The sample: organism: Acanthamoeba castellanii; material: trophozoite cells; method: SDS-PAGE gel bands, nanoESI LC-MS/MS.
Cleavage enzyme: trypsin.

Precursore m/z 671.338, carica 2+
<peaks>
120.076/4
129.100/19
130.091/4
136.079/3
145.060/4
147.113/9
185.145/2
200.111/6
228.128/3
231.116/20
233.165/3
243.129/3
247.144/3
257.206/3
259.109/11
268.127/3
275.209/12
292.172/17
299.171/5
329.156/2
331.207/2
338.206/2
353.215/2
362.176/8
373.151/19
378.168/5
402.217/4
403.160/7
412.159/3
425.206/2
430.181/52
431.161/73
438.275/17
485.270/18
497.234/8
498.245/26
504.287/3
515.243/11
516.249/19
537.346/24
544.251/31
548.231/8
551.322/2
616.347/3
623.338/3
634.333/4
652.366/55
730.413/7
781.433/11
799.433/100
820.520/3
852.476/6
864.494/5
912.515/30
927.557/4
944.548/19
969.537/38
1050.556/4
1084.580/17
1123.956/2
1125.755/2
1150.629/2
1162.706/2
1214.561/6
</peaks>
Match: [Gln->pyro-Glu]-QFNGLFDVYKK (99%)
Modified residues: cyclisation to pyroglutamate on the N-terminus
Intensity explained: 46%
Backbone bonds with an ion: 9 of 10
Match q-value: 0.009
Labelled peaks: 147.113: y1, 275.209: y2, 438.275: y3, 537.346: y4, 652.366: y5, 799.433: y6, 912.515: y7, 969.537: y8, 485.270: y8^2, 259.109: b2, 373.151: b3, 781.433: y6-18, 412.159: b4-18, 231.116: a2, 378.168: DVY internal